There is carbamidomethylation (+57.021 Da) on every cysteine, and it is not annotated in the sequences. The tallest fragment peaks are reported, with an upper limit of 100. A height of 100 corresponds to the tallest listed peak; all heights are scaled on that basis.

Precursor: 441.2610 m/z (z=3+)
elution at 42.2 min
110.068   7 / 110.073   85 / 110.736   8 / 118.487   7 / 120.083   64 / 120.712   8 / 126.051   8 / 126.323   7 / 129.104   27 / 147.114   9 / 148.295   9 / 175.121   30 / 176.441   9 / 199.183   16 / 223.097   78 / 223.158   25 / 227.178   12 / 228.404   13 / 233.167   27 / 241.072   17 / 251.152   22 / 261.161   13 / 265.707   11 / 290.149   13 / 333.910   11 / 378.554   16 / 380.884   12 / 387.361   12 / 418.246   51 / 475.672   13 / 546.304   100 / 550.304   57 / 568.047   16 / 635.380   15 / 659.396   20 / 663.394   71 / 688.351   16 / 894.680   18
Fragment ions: 175.121 is y1 | 290.149 is y2 | 418.246 is y3 | 546.304 is y4 | 659.396 is y5 | 251.152 is b2 | 550.304 is b5 | 663.394 is b6 | 223.158 is a2 | 199.183 is int. LL-CO | 227.178 is int. LL | 110.073 is imm H
Likeliest peptide: HLLEGLLQKDR (confidence 99%)
Precursor error: +7.4 ppm
Explained intensity: 53%
Protein: Serine/threonine-protein kinase Sgk1 (SGK1, O00141)
Residues: 326-336
Species: Homo sapiens
Order not shown by the fragments: H1-L2, L3-G5

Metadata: Sampled organism(s): Homo sapiens. Peptides were produced with trypsin as the protease. Acquired with HCD fragmentation.